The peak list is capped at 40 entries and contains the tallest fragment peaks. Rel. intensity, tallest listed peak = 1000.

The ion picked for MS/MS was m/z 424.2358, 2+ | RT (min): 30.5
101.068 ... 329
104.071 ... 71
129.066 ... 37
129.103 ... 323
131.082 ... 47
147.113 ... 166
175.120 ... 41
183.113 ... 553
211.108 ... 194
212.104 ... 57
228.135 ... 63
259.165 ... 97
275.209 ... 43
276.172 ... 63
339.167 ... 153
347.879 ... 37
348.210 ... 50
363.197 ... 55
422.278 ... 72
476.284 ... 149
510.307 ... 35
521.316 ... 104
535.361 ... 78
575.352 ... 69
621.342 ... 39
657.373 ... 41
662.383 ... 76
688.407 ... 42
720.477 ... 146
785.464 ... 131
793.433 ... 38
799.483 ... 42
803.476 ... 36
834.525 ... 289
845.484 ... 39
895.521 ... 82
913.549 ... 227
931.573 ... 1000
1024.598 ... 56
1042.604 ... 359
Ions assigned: 175.120 -> y1 +R; 276.172 -> y2 +T; 363.197 -> y3 +S; 476.284 -> y4 +I; 575.352 -> y5 +V; 662.383 -> y6 +S
First choice: GGASVISTR (prob. 90%)
Molecular formula: C34H62N12O13; Calculated mass: 846.4559 Da; Mass error: +1.3 ppm; Cleavages seen: 6 of 8; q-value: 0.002; Source protein: SUN domain-containing protein 2 (SUN2, Q9UH99); Measured neutral mass: 846.457 Da; Order not shown by the fragments: G1-A3

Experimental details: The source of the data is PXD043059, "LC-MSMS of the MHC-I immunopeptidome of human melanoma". Sample species: Homo sapiens. No digest: the peptides were measured without adding a protease. These spectra were measured on orbitrap.